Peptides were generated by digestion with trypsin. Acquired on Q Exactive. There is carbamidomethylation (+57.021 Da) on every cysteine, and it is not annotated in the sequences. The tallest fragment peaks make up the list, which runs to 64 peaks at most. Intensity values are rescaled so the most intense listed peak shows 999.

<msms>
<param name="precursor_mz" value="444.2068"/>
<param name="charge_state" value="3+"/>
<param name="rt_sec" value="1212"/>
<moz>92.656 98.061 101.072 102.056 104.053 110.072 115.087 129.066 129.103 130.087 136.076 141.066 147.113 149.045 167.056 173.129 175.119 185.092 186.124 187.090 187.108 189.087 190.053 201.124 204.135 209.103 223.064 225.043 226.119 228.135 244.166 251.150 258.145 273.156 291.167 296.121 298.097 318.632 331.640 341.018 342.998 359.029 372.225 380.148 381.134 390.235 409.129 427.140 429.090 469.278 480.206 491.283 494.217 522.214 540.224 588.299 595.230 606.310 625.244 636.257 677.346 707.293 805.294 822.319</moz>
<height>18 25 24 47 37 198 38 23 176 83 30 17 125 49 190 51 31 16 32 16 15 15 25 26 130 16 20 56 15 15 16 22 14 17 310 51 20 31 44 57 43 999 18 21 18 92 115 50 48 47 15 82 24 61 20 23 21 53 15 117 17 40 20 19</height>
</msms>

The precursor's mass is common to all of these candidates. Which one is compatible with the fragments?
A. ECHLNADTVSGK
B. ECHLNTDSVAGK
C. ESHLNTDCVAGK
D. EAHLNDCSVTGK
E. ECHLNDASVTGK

Option A, ECHLNADTVSGK.

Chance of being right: 99%
Labelled peaks: y1 +K (147.113), y2 +G (204.135), y3 +S (291.167), y4 +V (390.235), y5 +T (491.283), y6 +D (606.310), y7 +A (677.346), b3 +ECH (427.140), b4 +L (540.224), y1-H2O (129.103), y1-NH3 (130.087), y2-H2O (186.124), y2-NH3 (187.108), y3-H2O (273.156), y4-H2O (372.225), y6-H2O (588.299), b3-H2O (409.129), b4-H2O (522.214), b5-H2O (636.257), b5-H2O²⁺ (318.632), b6-H2O (707.293), b7-H2O (822.319), a1 (102.056), int TV-CO (173.129), int TV (201.124), int LN (228.135), int HL (251.150), int CH (298.097), imm H (110.072)